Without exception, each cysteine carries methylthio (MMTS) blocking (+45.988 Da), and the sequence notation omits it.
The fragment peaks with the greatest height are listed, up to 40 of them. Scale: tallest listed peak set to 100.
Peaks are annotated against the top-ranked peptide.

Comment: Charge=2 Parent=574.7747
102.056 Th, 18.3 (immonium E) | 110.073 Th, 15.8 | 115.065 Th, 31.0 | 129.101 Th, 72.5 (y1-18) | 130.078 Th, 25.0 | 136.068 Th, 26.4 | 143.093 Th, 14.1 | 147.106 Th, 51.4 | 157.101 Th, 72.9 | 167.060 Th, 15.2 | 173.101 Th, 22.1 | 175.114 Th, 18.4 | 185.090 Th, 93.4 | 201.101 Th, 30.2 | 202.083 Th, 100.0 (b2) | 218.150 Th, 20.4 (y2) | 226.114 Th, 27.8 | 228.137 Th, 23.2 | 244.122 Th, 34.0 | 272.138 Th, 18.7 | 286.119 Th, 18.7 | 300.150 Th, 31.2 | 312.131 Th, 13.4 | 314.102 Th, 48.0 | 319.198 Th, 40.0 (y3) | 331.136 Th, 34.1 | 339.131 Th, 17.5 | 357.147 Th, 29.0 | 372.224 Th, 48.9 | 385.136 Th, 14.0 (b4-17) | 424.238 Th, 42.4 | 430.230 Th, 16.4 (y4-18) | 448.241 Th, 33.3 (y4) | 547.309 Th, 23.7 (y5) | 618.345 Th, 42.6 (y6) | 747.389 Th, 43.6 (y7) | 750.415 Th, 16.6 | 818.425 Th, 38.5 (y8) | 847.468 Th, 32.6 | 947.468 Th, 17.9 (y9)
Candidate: SNEAEAVETAK
Confidence in the match: 99%
Lower-ranked matches: -
Mods: none
Formula: C46H77N13O21
Mass error: -0.7 ppm
Cleavages seen: 8 of 10
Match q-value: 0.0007
Precursor neutral mass: 1147.535 Da

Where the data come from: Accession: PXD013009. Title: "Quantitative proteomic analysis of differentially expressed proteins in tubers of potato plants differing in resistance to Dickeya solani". The sample was prepared from Solanum tuberosum. The study compares tuber proteomes of potato cultivars and diploid Solanum hybrid clones that are highly resistant or susceptible to the soft-rot bacterium Dickeya solani. Tubers were wounded and inoculated with bacteria, mock-inoculated with water, or left intact, and sampled 8 hours later for label-free proteomics. Experimental condition: material: tuber tissue. Digestion enzyme: trypsin. The instrument in this experiment was Q Exactive.